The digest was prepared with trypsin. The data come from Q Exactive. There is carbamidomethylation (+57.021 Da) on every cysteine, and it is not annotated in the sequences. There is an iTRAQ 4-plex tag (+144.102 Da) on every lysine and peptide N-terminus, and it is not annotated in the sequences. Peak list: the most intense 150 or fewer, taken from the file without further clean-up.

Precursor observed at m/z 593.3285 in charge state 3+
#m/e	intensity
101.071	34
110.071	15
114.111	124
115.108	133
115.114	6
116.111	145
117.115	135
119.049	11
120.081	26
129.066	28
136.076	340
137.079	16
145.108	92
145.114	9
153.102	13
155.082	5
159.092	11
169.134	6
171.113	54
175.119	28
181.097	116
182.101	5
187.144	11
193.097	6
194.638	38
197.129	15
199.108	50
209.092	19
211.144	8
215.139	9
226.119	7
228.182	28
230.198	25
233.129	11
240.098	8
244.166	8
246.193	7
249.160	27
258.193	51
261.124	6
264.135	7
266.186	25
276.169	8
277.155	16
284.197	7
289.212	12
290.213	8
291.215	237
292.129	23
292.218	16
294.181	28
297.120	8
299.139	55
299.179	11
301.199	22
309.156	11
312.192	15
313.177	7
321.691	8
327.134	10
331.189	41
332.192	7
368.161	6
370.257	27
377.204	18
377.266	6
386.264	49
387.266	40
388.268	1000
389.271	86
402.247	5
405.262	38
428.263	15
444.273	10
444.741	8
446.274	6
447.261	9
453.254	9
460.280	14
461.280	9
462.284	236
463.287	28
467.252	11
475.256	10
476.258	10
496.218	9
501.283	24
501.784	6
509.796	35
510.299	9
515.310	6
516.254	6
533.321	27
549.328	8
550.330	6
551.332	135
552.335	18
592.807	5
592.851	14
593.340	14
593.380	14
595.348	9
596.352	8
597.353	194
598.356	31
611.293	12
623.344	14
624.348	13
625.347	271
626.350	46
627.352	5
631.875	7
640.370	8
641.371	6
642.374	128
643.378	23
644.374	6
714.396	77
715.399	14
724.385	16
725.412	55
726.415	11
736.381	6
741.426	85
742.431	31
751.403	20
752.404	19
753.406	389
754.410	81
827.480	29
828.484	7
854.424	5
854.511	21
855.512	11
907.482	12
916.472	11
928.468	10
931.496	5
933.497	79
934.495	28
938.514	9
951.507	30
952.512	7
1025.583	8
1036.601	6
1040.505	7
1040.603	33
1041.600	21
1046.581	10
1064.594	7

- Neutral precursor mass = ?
  It comes to 1776.964 Da, via (m/z − 1.00728) × 3.

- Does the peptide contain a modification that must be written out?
  No modifications to list.

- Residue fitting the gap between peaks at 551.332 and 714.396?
  The peaks are 163.064 apart, matching tyrosine (Y) with residue mass 163.063.

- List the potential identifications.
  LFGYQPTIYYPK, probability 99%

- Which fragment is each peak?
  Imm-Q (101.07), reporter (114.11), reporter (115.11), reporter (115.11), reporter (116.11), reporter (117.12), Imm-F (120.08), Imm-Y (136.08), Imm-Y M+1 (137.08), tag ion (145.11), int(PT-CO) (171.11), int(PT-H2O) (181.10), int(PT-H2O) M+1 (182.10), int(TI-CO) (187.14), y2++ (194.64), int(TI-H2O) (197.13), int(PT) (199.11), int(TI) (215.14), int(QP) (226.12), a1 (230.20), int(YP-CO) (233.13), int(IY-CO) (249.16), b1 (258.19), int(YP) (261.12), int(YQ-CO) (264.14), y3++ (276.17), int(IY) (277.16), y1 (291.22), int(YQ) (292.13), y1 M+1 (292.22), int(PTI-H2O) (294.18), int(YY-CO) (299.14), int(PTI) (312.19), int(YY) (327.13), int(FGY) (368.16), y2-H2O (370.26), a2 (377.27), y2 (388.27), y2 M+1 (389.27), b2 (405.26), b3-H2O (444.27), b3 (462.28), b3 M+1 (463.29), int(PTIY) (475.26), int(FGYQ) (496.22), y3-H2O (533.32), y3 (551.33), y3 M+1 (552.34), a4 (597.35), a4 M+1 (598.36), b4 (625.35), b4 M+1 (626.35), b4 M+2 (627.35), y4 (714.40), y4 M+1 (715.40), a5 (725.41), a5 M+1 (726.42), b5-NH3 (736.38), b5 (753.41), b5 M+1 (754.41), y5 (827.48), y5 M+1 (828.48), b7-H2O (933.50), b7-H2O M+1 (934.50), b7 (951.51), b7 M+1 (952.51), y7 (1025.58), a8 (1036.60), b8-H2O (1046.58), b8 (1064.59)

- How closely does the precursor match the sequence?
  Referenced to the computed m/z of 593.3304, the error is -3.2 ppm.

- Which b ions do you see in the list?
  b1, b2, b3, b4, b5, b7 and b8.

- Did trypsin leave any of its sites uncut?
  None present.